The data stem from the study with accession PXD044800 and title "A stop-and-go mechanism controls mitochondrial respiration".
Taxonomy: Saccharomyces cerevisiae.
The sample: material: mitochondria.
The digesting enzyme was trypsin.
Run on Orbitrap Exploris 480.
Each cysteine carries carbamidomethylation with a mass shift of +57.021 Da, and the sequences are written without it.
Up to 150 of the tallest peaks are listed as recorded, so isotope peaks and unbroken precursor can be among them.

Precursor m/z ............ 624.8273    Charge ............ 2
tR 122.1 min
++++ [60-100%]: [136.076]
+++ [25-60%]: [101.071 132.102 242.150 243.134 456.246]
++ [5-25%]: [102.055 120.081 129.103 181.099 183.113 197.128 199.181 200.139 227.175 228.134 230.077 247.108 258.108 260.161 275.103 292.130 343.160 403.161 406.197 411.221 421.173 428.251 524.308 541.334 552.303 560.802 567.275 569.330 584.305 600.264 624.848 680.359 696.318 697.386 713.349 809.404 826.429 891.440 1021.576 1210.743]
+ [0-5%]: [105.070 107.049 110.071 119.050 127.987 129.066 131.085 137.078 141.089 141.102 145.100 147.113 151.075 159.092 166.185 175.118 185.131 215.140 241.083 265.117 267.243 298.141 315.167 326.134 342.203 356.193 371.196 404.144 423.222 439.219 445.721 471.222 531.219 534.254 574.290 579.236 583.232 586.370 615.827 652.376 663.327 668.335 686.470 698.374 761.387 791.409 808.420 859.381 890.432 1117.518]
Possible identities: {"LLDNIQEYQL": "confident"}
Modified residues: none | Elemental formula: C56H89N13O19 | Calculated mass: 1247.6398 Da | Precursor mass error: +0.2 ppm | Bond coverage: 8 of 9 | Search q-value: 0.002 | Protein: Cytochrome b-c1 complex subunit 1, mitochondrial (COR1, P07256) | Residues: 302-311 | Species: Saccharomyces cerevisiae | Observed mass: 1247.640 Da
Fragment annotation: 101.071 is immonium Q, 102.055 is immonium E, 132.102 is y(1), 136.076 is immonium Y, 137.078 is immonium Y iso1, 199.181 is a(2), 200.139 is internal NI-CO, 227.175 is b(2), 228.134 is internal NI, 230.077 is internal DN, 242.150 is y(2)-H2O, 243.134 is y(2)-NH3, 258.108 is internal QE, 260.161 is y(2), 292.130 is internal YQ, 342.203 is b(3), 343.160 is internal LDN, 356.193 is internal NIQ, 403.161 is internal QEY-H2O, 406.197 is y(3)-NH3, 421.173 is internal QEY, 423.222 is y(3), 428.251 is a(4), 439.219 is b(4)-NH3, 456.246 is b(4), 471.222 is internal DNIQ, 534.254 is y(4)-H2O, 541.334 is a(5), 552.303 is b(5)-NH3, 569.330 is b(5), 615.827 is parent-H2O 2+, 680.359 is b(6)-NH3, 697.386 is b(6), 808.420 is b(7)-H2O, 809.404 is b(7)-NH3, 826.429 is b(7), 890.432 is y(7)-NH3